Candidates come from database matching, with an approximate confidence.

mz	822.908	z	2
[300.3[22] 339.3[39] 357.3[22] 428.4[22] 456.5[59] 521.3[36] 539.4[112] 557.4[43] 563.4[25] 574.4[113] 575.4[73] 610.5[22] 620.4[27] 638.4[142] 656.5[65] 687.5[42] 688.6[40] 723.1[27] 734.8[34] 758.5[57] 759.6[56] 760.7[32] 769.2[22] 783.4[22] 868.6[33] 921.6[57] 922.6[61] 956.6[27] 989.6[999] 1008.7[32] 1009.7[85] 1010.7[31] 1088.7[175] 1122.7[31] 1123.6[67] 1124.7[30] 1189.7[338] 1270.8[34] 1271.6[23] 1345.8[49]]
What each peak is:
ion	m/z
y9	989.6
y10	1088.7
y11	1189.7
b3	456.5
b5	656.5
y3-17	357.3
b4-18	539.4
b5-18	638.4
a3	428.4
Proposed peptide: YYETVSDVLNSVKK
How sure: high, 90%
Elemental formula: C74H117N17O25
Calculated mass: 1643.8407 Da
Explained intensity: 60%
Cleavages seen: 3 of 13
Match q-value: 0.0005

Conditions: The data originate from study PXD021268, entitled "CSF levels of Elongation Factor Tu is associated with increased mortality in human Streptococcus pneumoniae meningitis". Source organism: Homo sapiens. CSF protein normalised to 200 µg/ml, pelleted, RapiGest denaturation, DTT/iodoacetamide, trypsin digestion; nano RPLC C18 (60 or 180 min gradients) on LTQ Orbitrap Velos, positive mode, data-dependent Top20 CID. Conditions of this sample: material: cerebrospinal fluid; clinical group: pneumococcal meningitis; time: hospital admission, before antibiotics. The sample was digested using trypsin. Which fragmentation method? CID. MS2 resolution: low (0.5 m/z tolerance).